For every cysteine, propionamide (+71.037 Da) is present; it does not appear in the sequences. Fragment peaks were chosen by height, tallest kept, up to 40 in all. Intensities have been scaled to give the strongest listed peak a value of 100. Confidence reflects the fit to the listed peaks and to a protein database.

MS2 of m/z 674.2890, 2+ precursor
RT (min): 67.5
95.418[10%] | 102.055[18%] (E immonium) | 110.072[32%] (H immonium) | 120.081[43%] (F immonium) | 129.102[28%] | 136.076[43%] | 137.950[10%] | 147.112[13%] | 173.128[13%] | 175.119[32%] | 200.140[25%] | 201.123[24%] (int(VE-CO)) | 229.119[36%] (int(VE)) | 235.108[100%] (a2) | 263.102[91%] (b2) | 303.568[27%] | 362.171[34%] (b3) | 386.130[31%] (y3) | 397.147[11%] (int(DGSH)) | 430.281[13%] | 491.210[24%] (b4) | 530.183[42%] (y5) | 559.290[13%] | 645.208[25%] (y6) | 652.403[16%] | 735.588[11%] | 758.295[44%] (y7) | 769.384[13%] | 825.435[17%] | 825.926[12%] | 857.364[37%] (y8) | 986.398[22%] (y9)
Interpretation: DFVEVLDGSHDD, probability 0.99
Chemical formula: C57H82N14O24
Theoretical neutral mass: 1346.5626 Da
Mass error: +0.6 ppm
Intensity explained: 67%
Source protein: Cubilin (CUBN, F1MKV7)
Protein positions: 1675-1686
Taxon: Bos taurus
Neutral mass: 1346.563 Da
Specificity: one end was not made by the enzyme
Order not shown by the fragments: D1-F2, G8-S9, H10-D12

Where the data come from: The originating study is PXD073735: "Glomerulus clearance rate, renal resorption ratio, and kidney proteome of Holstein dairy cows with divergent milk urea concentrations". Derived from Bos taurus. Sample conditions: strain: German Holstein; material: kidney cortex and medulla; medium: total mixed ration, 15% crude protein. For digestion, trypsin was used. Spectra were acquired on Q Exactive HF.